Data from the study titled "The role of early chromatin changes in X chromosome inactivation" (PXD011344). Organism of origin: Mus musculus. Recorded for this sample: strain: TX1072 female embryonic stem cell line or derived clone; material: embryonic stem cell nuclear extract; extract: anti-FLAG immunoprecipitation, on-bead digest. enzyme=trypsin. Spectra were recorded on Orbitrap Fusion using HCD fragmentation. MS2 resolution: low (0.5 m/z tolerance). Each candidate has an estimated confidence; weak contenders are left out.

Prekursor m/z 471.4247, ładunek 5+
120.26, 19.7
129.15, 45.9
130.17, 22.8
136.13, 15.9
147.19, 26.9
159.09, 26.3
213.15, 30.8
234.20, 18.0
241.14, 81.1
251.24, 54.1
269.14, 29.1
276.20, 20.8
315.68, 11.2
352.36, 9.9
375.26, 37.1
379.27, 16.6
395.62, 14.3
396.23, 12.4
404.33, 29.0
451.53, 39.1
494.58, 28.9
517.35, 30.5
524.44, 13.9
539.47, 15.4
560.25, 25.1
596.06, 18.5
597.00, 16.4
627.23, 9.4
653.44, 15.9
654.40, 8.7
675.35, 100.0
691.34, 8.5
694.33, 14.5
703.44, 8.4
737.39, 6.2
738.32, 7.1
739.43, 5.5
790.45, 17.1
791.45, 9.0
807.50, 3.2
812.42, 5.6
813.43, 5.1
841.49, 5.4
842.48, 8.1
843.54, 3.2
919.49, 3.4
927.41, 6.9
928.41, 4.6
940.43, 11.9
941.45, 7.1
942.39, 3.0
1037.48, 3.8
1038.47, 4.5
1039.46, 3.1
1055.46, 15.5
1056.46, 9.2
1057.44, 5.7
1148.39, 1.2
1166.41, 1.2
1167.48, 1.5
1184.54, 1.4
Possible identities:
  LHQFFRDMDDEESWIKEK, probability 99%
Modifications: none
Chemical formula: C105H153N27O33S
Matched intensity: 36%
Cleavages seen: 11 of 17
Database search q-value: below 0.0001
Species: Mus musculus
Neutral mass: 2352.087 Da
Order not fixed by the main ion series: L1-H2, F4-D9
Fragment ions:
| m/z | ion |
|---|---|
| 147.19 | y1 |
| 276.20 | y2 |
| 404.33 | y3 |
| 517.35 | y4 |
| 703.44 | y5 |
| 352.36 | y5++ |
| 790.45 | y6 |
| 919.49 | y7 |
| 251.24 | b2 |
| 379.27 | b3 |
| 596.06 | b9++ |
| 653.44 | b10++ |
| 129.15 | y1-H2O |
| 812.42 | b6-NH3 |
| 927.41 | b7-NH3 |
| 120.26 | immonium F |
| 159.09 | immonium W |
| 791.45 | y6 iso1 |
| 928.41 | b7-NH3 iso1 |